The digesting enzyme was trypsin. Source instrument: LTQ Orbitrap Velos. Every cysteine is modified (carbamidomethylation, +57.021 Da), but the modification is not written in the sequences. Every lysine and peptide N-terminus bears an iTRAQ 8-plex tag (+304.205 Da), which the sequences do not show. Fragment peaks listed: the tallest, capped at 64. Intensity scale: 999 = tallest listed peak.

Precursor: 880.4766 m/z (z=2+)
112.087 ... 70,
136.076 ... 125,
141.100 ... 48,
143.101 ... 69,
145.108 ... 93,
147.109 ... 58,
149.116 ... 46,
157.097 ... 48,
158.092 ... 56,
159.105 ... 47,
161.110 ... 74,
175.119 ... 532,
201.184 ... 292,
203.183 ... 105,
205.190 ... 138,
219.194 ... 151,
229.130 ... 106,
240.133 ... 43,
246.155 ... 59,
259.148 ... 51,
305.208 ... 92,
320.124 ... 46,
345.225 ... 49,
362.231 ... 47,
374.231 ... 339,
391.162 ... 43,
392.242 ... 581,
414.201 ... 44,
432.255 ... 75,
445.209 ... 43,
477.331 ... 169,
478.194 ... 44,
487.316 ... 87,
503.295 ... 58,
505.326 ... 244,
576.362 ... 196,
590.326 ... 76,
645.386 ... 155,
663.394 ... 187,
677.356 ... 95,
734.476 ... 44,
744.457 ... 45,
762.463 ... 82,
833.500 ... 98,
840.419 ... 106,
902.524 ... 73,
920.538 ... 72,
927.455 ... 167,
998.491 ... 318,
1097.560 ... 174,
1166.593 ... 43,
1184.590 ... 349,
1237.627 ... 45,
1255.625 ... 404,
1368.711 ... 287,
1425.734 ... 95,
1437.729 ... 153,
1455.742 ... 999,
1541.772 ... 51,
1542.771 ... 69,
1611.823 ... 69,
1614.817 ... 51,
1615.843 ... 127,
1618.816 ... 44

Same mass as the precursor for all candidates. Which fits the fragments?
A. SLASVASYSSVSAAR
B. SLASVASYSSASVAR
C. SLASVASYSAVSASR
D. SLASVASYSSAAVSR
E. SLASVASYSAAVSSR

B - SLASVASYSSASVAR. Count of matched b and y ions: 19 for A, 21 for B, 17 for C, 19 for D and 17 for E.

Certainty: 0.99
Marked peaks:
imm(R-NH3)	112.087
imm(Y)	136.076
y1-NH3	158.092
y1	175.119
y2-NH3	229.130
y2	246.155
y3	345.225
b1	392.242
y4	432.255
a2	477.331
b2-H2O	487.316
y5	503.295
b2	505.326
b3	576.362
y6	590.326
b4-H2O	645.386
b4	663.394
y7	677.356
b5-H2O	744.457
b5	762.463
b6	833.500
y8	840.419
b7-H2O	902.524
b7	920.538
y9	927.455
y10	998.491
y11	1097.560
y12-H2O	1166.593
y12	1184.590
y13-H2O	1237.627
y13	1255.625
y14	1368.711